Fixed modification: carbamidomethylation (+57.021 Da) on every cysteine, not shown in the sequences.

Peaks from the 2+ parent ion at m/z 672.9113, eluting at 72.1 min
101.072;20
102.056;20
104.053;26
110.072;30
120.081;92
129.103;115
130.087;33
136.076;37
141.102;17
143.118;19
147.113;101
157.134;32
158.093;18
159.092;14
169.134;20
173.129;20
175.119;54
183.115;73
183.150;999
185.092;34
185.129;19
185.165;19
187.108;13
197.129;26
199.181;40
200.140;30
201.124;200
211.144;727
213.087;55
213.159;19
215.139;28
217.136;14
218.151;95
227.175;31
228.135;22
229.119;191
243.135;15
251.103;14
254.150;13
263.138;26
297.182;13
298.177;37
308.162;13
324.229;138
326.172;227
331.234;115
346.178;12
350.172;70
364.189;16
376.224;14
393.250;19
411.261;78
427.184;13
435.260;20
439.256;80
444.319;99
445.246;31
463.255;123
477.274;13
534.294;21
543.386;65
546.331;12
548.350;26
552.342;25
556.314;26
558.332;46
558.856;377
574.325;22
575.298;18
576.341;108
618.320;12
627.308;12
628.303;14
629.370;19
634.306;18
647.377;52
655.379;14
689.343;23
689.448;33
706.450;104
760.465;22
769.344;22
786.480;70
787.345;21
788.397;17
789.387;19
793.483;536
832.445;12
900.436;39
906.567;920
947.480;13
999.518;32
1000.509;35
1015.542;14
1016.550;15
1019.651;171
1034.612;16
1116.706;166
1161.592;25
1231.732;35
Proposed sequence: IDPIISYVLLAK (prob. 99%)
PTMs: none
Chemical formula: C65H109N13O17
Theoretical neutral mass: 1343.8064 Da
Mass error: +1.2 ppm
Protein: Lipoprotein (GPY51_22295, A0A6L9JQ61)
Location: 198-209
Taxon: Photorhabdus laumondii
Precursor neutral mass: 1343.808 Da
Peak assignments:
y1-H2O: 129.103
y1-NH3: 130.087
immonium Y: 136.076
y1: 147.113
LA-CO internal: 157.134
PI-CO internal: 183.150
DP-CO internal: 185.092
LA internal: 185.129
VL-CO internal: 185.165
II-CO internal: 199.181
y2-H2O: 200.140
a2: 201.124
PI internal: 211.144
DP internal: 213.087
VL internal: 213.159
y2: 218.151
II internal: 227.175
b2: 229.119
SY internal: 251.103
YV internal: 263.138
a3: 298.177
b3-H2O: 308.162
PII internal: 324.229
b3: 326.172
y3: 331.234
ISY-H2O internal: 346.178
SYV internal: 350.172
ISY internal: 364.189
YVL internal: 376.224
a4: 411.261
b4: 439.256
y4: 444.319
ISYV internal: 463.255
IISY internal: 477.274
y5: 543.386
b5: 552.342
y10++: 558.856
PIISY internal: 574.325
y6: 706.450
y7: 793.483
y8: 906.567
y9: 1019.651
y10: 1116.706
y11: 1231.732

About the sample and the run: organism=Photorhabdus laumondii. The sample was digested using trypsin. Analysis was carried out on Q Exactive.